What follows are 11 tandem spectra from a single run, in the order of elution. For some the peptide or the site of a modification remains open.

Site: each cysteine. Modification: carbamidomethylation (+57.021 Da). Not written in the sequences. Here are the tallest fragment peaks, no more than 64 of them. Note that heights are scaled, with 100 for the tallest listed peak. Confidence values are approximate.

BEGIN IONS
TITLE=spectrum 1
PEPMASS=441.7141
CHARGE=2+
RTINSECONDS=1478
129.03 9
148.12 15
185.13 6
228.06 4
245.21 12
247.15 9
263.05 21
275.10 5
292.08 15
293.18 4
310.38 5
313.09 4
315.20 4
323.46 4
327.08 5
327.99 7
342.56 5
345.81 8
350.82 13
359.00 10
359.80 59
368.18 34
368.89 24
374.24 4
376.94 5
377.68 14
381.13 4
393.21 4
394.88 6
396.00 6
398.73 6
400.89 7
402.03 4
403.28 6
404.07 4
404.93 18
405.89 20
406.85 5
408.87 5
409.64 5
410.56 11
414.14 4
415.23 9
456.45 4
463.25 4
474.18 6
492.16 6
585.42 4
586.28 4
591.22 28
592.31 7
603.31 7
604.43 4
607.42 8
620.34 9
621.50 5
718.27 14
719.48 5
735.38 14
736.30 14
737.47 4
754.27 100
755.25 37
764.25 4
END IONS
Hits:
  KYKAEDE - 90%
Cleavages seen: 4 of 6
Peak annotations:
- y1, 148.12
- y2, 263.05
- y5, 591.22
- y6, 754.27
- y6^2, 377.68
- b2, 292.08
- b5, 620.34
- b6, 735.38
- b6^2, 368.18
- y6-H2O, 736.30
- b2-NH3, 275.10
- b3-NH3, 403.28
- b4-NH3, 474.18
- b5-NH3, 603.31
- b6-NH3, 718.27
- b5+i, 621.50
- y6-H2O+i, 737.47
- y6+i, 755.25

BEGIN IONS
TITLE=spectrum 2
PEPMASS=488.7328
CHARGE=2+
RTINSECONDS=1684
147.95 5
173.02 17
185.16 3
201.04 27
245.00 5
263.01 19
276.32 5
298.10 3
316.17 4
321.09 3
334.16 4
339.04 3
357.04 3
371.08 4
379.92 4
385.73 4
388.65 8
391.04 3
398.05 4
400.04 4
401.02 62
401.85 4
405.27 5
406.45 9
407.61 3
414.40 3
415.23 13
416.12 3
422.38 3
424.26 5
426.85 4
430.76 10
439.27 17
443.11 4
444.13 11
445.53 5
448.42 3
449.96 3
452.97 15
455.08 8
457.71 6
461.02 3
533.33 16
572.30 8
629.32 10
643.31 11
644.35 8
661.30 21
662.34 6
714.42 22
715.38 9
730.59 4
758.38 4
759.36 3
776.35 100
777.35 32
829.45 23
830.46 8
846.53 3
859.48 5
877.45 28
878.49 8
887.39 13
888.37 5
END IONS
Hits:
  VTDQKAADE - 90%
Cleavages seen: 8 of 8
Peak annotations:
- y1, 147.95
- y2, 263.01
- y3, 334.16
- y4, 405.27
- y5, 533.33
- y6, 661.30
- y7, 776.35
- y8, 877.45
- y8^2, 439.27
- b2, 201.04
- b4, 444.13
- b5, 572.30
- b6, 643.31
- b7, 714.42
- b8, 829.45
- b8^2, 415.23
- y2-H2O, 245.00
- y7-H2O, 758.38
- y8-H2O, 859.48
- b3-H2O, 298.10
- a2, 173.02
- y6+i, 662.34
- b7+i, 715.38
- y7+i, 777.35
- b8+i, 830.46
- y8+i, 878.49

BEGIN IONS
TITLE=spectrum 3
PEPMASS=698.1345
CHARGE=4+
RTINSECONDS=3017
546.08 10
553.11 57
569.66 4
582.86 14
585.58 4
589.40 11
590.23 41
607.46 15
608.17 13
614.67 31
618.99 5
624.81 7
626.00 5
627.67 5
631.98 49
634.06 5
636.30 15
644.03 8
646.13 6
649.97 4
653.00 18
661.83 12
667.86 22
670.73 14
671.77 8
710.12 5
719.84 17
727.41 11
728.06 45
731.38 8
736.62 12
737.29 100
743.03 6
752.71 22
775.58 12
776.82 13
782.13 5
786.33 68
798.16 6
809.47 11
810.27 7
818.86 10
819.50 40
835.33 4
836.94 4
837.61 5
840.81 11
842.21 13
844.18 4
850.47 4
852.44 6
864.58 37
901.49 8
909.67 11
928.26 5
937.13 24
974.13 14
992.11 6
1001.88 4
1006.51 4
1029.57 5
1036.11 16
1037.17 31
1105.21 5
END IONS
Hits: unassigned

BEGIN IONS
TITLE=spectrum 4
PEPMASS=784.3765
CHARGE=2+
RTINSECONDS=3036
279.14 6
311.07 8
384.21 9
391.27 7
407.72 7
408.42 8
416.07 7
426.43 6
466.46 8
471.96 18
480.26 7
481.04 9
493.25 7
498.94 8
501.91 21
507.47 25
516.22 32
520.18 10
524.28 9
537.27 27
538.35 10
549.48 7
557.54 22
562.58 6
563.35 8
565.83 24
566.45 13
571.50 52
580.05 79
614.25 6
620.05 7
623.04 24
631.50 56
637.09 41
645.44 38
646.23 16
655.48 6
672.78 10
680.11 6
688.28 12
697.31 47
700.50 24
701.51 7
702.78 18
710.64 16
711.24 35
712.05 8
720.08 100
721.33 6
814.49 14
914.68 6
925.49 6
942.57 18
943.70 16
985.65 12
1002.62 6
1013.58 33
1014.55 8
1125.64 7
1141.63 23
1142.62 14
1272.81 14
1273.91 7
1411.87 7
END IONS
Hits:
  RIRGAYNQAQMME - 99%
Cleavages seen: 6 of 12; Protein match: ATP synthase subunit alpha, mitochondrial (atp1, P24487)
Peak annotations:
- y2, 279.14
- b3, 426.43
- b8^2, 480.26
- b9^2, 516.22
- b10^2, 580.05
- b11^2, 645.44
- b12^2, 711.24
- y4-H2O, 520.18
- b3-H2O, 408.42
- b4-NH3, 466.46
- b5-NH3, 537.27
- b6-NH3, 700.50
- b7-NH3, 814.49
- b8-NH3, 942.57
- b9-NH3, 1013.58
- b10-NH3, 1141.63
- a9, 1002.62
- b6-NH3+i, 701.51

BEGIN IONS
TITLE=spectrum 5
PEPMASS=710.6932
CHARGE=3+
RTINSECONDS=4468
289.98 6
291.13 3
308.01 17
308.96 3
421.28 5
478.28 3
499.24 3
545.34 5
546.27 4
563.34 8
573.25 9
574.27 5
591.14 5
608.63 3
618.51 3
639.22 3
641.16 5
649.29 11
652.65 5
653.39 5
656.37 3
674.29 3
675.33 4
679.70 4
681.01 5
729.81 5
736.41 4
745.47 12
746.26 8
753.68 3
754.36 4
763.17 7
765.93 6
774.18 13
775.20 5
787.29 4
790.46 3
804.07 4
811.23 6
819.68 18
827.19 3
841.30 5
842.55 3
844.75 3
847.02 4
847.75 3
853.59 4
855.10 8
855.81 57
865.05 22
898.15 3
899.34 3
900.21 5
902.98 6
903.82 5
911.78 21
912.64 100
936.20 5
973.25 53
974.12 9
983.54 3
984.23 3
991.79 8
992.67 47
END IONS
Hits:
  GQPSALKQHSLQTIGYICE - 98%
Cleavages seen: 7 of 18; Protein match: Importin subunit beta-1 (kap95, O13864)
Peak annotations:
- y2, 308.01
- y5, 641.16
- y6, 754.36
- y17^2, 973.25
- y17^3, 649.29
- b14^2, 745.47
- b15^2, 774.18
- b16^2, 855.81
- b17^2, 911.78
- b18^2, 991.79
- y2-H2O, 289.98

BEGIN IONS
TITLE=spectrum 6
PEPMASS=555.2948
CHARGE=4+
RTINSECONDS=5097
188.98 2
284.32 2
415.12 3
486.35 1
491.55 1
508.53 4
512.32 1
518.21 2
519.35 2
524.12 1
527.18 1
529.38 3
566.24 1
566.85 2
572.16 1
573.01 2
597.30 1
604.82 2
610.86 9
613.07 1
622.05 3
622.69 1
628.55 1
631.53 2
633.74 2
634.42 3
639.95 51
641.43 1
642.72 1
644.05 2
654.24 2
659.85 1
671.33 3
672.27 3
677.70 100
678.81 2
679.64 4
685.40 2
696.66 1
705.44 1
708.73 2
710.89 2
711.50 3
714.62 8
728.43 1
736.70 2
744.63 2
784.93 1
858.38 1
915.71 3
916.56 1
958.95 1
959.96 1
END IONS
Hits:
  STLSDENNDLRTKLLKLEE - 98%
Cleavages seen: 7 of 18; Protein match: Sporulation-specific protein 15 (spo15, Q10411)
Peak annotations:
- y5, 631.53
- y10^2, 622.05
- y10^3, 415.12
- y11^2, 679.64
- y12^2, 736.70
- y16^3, 639.95
- y17^3, 677.70
- y18^3, 711.50

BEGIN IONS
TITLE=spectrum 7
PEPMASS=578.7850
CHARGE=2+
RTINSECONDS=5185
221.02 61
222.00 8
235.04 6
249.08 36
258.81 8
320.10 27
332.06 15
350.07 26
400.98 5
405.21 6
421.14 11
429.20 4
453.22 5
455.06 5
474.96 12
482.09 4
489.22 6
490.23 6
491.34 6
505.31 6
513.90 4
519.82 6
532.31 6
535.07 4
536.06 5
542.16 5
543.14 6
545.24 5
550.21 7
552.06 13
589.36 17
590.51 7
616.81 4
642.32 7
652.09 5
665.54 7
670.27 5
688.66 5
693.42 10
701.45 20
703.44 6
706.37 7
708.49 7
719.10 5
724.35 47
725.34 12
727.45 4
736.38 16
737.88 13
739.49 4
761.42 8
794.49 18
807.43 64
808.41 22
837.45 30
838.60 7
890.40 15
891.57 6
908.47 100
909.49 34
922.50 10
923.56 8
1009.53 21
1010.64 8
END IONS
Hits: none found

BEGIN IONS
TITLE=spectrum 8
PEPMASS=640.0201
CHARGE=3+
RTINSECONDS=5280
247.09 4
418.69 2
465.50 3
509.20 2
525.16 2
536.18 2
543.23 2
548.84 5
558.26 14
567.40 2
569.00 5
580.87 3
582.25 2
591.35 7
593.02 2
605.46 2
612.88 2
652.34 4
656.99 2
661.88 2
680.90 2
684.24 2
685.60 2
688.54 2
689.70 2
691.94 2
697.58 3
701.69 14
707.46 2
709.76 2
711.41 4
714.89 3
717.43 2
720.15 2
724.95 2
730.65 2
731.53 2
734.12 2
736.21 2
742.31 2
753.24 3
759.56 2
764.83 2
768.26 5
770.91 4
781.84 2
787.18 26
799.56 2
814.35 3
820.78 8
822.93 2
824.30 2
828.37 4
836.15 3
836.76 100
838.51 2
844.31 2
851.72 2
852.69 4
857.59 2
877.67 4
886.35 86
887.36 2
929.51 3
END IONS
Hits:
  KISNNKMLPYLVGNVVE - 95%
Cleavages seen: 5 of 16; Protein match: 26S proteasome regulatory subunit 6A (tbp1, O14126)
Peak annotations:
- y2, 247.09
- b8, 929.51
- b8^2, 465.50
- b12^2, 701.69
- b14^2, 787.18
- b15^2, 836.76
- b15^3, 558.26
- b16^2, 886.35
- y7-H2O, 711.41

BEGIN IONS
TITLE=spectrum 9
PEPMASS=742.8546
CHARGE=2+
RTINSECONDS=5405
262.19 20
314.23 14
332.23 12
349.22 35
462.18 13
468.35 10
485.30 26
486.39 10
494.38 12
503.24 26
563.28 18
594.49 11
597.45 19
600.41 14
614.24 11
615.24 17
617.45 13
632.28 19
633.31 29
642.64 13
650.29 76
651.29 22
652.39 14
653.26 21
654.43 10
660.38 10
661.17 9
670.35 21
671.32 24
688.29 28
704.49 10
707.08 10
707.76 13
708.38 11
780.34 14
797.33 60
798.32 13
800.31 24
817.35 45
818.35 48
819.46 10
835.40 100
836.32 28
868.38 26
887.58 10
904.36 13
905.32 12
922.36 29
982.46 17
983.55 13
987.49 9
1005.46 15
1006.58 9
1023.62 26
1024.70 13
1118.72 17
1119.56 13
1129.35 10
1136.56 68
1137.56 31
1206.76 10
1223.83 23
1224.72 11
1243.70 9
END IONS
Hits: no reliable match

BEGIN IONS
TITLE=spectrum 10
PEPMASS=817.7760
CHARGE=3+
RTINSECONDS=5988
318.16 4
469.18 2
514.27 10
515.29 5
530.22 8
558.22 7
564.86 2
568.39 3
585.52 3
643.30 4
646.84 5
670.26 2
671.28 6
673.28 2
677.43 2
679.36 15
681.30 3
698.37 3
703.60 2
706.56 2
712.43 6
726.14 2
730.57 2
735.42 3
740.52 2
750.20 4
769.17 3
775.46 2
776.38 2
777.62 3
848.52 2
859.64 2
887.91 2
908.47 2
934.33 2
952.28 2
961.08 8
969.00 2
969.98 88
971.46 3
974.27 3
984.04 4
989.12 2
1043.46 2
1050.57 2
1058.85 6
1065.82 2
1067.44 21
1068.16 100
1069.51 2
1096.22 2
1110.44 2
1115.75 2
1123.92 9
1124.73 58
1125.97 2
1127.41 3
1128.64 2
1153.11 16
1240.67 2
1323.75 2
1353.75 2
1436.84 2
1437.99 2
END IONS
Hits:
  VSNNAVIIKKYLDSTAGYPVIGE - 90%
Cleavages seen: 6 of 22; Protein match: Zinc-type alcohol dehydrogenase-like protein PB24D3.08c (SPAPB24D3.08c, Q9C0Y6)
Peak annotations:
- y3, 318.16
- y5, 514.27
- b7, 698.37
- b17^2, 887.91
- b18^2, 969.98
- b19^3, 679.36
- b22^2, 1153.11
- b7-NH3, 681.30
- b21^2 or y21-H2O^2, 1123.92
- y5+i, 515.29

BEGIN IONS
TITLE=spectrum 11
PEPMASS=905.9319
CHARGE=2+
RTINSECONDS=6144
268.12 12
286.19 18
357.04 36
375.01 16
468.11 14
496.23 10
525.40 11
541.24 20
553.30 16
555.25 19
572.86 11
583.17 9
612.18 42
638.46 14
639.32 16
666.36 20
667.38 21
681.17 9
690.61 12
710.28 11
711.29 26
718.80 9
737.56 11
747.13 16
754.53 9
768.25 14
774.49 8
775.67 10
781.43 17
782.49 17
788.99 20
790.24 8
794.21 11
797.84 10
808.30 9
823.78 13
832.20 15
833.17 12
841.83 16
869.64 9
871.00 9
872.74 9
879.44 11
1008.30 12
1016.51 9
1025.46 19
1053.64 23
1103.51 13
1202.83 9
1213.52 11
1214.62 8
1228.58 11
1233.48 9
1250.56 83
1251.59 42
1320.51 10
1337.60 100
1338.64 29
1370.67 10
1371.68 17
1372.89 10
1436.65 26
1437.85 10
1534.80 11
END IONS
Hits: unknown

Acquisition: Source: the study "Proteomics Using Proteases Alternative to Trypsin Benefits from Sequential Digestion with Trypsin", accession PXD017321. Sample from Schizosaccharomyces pombe OY26. The sample: strain: oy26; material: whole cell lysate; extract: in-gel digest with GluC. Enzyme used for proteolysis: Glu-C. The instrument in this experiment was LTQ Orbitrap Elite; ions were fragmented by CID. Fragments were measured at unit resolution, so match them within 0.5 m/z.